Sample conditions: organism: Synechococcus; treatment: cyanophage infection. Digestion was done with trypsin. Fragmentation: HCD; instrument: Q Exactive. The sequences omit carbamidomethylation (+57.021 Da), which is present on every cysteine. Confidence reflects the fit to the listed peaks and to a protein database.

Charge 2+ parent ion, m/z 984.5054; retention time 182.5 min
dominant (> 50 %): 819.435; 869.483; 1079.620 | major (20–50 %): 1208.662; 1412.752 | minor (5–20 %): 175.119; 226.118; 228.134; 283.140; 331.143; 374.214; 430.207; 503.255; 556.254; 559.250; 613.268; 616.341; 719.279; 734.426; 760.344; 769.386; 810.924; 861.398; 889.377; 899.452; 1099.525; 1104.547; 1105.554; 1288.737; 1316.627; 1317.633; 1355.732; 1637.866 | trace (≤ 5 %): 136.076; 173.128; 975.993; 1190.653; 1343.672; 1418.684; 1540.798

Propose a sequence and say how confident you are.
IGCPQGFEPLPGVLEQAR, 99%

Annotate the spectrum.
175.119 y1 +R, 374.214 y3 +QA, 503.255 y4 +E, 616.341 y5 +L, 869.483 y8 +PGV, 1079.620 y10 +PL, 1208.662 y11 +E, 1355.732 y12 +F, 1412.752 y13 +G, 1540.798 y14 +Q, 1637.866 y15 +P, 819.435 y15(2+), 899.452 y16(2+) +C, 331.143 b3 +IGC, 556.254 b5 +PQ, 760.344 b7 +GF, 1099.525 b10 +EPL, 1190.653 y11-H2O, 810.924 y15-NH3(2+), 975.993 precursor-NH3(2+), 226.118 internal PQ, 283.140 internal PQG, 430.207 internal PQGF, 559.250 internal PQGFE

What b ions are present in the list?
b3, b5, b7 and b10.